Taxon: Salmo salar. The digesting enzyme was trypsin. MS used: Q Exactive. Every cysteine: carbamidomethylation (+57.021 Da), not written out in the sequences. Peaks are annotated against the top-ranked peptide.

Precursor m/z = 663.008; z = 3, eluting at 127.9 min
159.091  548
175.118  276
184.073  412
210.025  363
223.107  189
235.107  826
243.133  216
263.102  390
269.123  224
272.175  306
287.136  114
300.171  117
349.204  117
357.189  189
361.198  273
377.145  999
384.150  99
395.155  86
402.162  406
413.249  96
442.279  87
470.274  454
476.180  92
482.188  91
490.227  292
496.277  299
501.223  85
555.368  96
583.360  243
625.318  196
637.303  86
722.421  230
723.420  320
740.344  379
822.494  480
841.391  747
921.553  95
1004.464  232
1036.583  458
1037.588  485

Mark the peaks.
841.39 (y7), 159.09 (imm W), 470.27 (b4), 740.34 (y6), 496.28 (y4), 583.36 (b5), 1004.46 (y8), 625.32 (y5), 357.19 (internal GIW), 349.20 (y3), 442.28 (a4)

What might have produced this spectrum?
LGIWIIEASYTDEFTTK, confident

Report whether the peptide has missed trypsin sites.
No.